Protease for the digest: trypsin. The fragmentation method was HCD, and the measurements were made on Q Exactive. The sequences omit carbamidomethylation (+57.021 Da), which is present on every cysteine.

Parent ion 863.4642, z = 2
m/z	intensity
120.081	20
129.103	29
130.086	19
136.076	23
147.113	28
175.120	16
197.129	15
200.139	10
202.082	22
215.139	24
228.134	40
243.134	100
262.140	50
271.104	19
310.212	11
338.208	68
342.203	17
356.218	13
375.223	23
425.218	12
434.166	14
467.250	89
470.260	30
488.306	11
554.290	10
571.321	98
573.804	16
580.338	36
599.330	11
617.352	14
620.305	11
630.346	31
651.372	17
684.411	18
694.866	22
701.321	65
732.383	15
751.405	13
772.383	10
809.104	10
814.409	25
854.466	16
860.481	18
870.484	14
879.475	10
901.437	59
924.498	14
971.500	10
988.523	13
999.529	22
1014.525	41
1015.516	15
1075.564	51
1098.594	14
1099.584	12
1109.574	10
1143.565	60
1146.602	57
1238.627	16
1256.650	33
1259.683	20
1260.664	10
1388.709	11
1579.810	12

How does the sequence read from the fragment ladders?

Taking the precursor at m/z 863.4642 with its charge of 2+, we get a neutral mass of 1724.914 Da.

Reading the y ions from the C-terminus, with water plus a proton (19.018) as the start:
y1 147.113: +128.095 = K
y2 262.140: +115.027 = D
y3 375.223: +113.083 = L/I
y4 488.306: +113.083 = L/I
y5 617.352: +129.046 = E
y6 732.383: +115.031 = D
y7 860.481: +128.098 = K
y8 988.523: +128.042 = Q
y9 1075.564: +87.041 = S
y10 1146.602: +71.038 = A
y11 1259.683: +113.081 = L/I
y12 1388.709: +129.026 = E
From the end of the y ladder to the whole peptide (MH+): 337.21 = an unread stretch

We read the b series from the N-terminus, starting from a proton (1.007):
b(n) 338.208: +337.201 = an unread stretch
b(n) 467.250: +129.042 = E
b(n) 580.338: +113.088 = L/I
b(n) 651.372: +71.034 = A
b(n) 1109.574: +458.202 = an unread stretch
b(n) 1238.627: +129.053 = E
b(n) 1579.810: +341.183 = an unread stretch
From the last b ion to the whole peptide (MH+ - H2O): 128.10 = K

Together the steps give (337.201 Da)ELASQKDELLDK, with each open stretch written as its mass. Each L may be isoleucine.

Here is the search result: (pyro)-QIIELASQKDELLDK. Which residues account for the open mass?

Gap 337.201 -> (pyro)-QII (337.200)
Whole peptide: calculated 1724.920 Da, measured 1724.914.

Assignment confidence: 0.99
What each peak is:
147.11,y1
262.14,y2
375.22,y3
488.31,y4
617.35,y5
732.38,y6
860.48,y7
988.52,y8
1075.56,y9
1146.60,y10
573.80,y10^2+
1259.68,y11
630.35,y11^2+
1388.71,y12
694.87,y12^2+
751.41,y13^2+
338.21,b3
467.25,b4
580.34,b5
651.37,b6
1109.57,b10
1238.63,b11
1579.81,b14
129.10,y1-H2O
130.09,y1-NH3
971.50,y8-NH3
197.13,a2
310.21,a3
854.47,prec-H2O^2+
215.14,int. IE-CO
243.13,int. IE
342.20,int. LLD
356.22,int. IIE